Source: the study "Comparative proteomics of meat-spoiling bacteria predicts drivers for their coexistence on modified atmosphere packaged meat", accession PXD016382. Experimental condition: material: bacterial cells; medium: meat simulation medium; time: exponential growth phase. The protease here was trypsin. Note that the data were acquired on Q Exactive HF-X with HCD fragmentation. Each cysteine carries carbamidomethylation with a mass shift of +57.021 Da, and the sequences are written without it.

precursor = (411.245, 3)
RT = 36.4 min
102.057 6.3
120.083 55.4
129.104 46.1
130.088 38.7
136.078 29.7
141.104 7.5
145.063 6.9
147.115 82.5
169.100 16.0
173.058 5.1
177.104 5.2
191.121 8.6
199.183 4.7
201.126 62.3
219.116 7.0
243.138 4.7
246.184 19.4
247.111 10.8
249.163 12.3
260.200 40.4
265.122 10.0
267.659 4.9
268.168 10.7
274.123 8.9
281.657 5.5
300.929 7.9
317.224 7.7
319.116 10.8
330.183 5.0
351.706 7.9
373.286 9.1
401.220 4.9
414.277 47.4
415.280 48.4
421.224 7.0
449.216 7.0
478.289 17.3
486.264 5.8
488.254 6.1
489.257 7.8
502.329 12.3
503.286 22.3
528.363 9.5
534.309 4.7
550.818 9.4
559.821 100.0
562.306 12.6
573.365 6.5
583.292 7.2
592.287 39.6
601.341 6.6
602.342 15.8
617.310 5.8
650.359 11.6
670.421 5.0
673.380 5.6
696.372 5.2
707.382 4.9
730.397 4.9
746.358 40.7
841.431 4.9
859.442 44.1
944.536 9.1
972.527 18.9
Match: IYREPAEIIK
Match confidence: very strong, 99%
Other candidates: none close
Chemical formula: C57H94N14O16 | Calculated mass: 1230.6972 Da | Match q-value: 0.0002 | Neutral mass: 1230.713 Da | Residues whose order the peaks leave open: R3-E4
Identified fragments:
- y9++, 559.821
- y1, 147.115
- y1-H2O, 129.104
- b7, 859.442
- y2, 260.200
- y1-NH3, 130.088
- Y immonium, 136.078
- b8, 972.527
- y8++, 478.289
- internal PA, 169.100
- b4, 562.306
- a2, 249.163
- y4, 502.329
- y9-H2O++, 550.818
- y3, 373.286
- a8, 944.536
- internal PA-CO, 141.104
- b7-H2O++, 421.224
- y5, 573.365
- E immonium, 102.057
- b4++, 281.657
- b5++, 330.183
- y6, 670.421
- b6, 730.397
- b7-H2O, 841.431
- internal EI, 243.138
- b9-H2O++, 534.309